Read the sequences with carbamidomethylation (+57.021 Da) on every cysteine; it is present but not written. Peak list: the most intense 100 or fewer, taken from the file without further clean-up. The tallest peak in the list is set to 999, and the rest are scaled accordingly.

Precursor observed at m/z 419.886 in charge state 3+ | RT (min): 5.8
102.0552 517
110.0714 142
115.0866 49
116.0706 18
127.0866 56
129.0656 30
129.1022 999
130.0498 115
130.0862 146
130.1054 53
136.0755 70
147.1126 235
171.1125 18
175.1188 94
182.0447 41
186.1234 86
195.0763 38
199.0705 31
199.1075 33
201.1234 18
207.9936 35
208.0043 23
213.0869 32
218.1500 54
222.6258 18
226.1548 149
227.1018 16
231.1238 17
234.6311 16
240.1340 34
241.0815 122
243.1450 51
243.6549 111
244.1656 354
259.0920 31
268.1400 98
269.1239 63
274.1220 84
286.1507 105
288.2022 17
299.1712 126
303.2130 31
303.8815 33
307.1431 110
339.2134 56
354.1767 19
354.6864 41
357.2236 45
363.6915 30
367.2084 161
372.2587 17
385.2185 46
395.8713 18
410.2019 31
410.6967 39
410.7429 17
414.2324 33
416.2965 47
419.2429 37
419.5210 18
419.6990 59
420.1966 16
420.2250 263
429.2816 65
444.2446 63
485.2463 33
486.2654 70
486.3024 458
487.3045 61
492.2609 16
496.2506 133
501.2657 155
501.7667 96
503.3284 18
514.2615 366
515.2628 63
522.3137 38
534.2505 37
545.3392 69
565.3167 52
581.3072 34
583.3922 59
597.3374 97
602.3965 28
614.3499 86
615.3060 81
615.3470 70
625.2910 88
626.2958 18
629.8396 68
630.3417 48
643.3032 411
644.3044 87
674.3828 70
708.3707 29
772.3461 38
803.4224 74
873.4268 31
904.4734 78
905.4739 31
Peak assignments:
102.0552,a1
129.1022,y1-H2O
130.0862,y1-NH3
130.1054,y1-H2O isotope
147.1126,y1
186.1234,internal-GK
226.1548,y2-H2O
241.0815,internal-EE-H2O
243.1450,internal-GGK
243.6549,y5++
244.1656,y2
259.0920,internal-EE
268.1400,b2-H2O
269.1239,b2-NH3
286.1507,b2
299.1712,y6-H2O++
357.2236,a3
363.6915,y7-H2O++
367.2084,b3-H2O
372.2587,y3
385.2185,b3
429.2816,y4
486.2654,a4
486.3024,y5
487.3045,y5 isotope
496.2506,b4-H2O
514.2615,b4
515.2628,b4 isotope
597.3374,y6-H2O
615.3060,a5
625.2910,b5-H2O
626.2958,b5-H2O isotope
643.3032,b5
644.3044,b5 isotope
772.3461,b6
873.4268,y8
Peptide candidates:
#1 ERVEEEGGKPK [0.99]
Modifications: none; Theoretical neutral mass: 1256.6361 Da; Share of listed intensity explained: 64%; Bond coverage: 9 of 10; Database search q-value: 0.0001; Taxon: Homo sapiens; Residues whose order the peaks leave open: E1-R2

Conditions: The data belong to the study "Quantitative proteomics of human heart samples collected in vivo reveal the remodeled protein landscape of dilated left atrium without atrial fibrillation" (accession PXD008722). The sample under study is from Homo sapiens. Conditions of this sample: material: right atrium biopsy; clinical group: mitral valve regurgitation; fraction: 3. Proteins were proteolysed with trypsin. Note that the data were acquired on Q Exactive with HCD fragmentation.